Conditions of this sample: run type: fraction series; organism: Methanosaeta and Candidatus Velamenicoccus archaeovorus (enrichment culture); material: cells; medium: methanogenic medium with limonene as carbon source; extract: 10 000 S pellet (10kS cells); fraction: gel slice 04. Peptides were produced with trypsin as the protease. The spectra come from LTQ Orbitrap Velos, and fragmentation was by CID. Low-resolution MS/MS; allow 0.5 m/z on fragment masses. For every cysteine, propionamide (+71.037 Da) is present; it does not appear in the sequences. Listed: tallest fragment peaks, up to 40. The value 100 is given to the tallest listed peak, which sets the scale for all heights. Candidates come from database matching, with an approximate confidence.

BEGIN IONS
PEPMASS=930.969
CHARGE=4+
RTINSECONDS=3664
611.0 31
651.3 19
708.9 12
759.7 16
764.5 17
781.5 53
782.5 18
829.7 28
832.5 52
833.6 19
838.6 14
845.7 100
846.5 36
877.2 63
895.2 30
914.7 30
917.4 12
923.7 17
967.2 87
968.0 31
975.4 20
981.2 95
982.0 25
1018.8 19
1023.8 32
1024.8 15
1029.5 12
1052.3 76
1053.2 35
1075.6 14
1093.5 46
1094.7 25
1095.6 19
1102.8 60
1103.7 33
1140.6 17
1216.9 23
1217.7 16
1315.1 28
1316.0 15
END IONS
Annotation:
y9 2+: 611.0
y14 2+: 845.7
y16 2+: 923.7
y18 2+: 1023.8
y19 2+: 1052.3
y20 2+: 1102.8
y22 2+: 1216.9
y24 2+: 1315.1
y24 3+: 877.2
y27 3+: 981.2
y28 3+: 1018.8
b7: 781.5
b10: 1093.5
b6-NH3: 651.3
b7-NH3: 764.5
b10-H2O: 1075.6
b16 2+ or y23-H2O 3+: 838.6
b17 2+ or y15 2+: 895.2
b19 2+ or y17 2+: 967.2
b7 isotope: 782.5
b10 isotope: 1094.7
Ranking:
1. QPIEEALPSQPVEVTGLSGVPEAGDHFYVVRDER	0.90
Modified residues: none
Elemental formula: C164H254N44O55
Monoisotopic mass: 3719.8431 Da
Share of listed intensity explained: 66%
Bond coverage: 10 of 33
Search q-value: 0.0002
Neutral mass: 3719.847 Da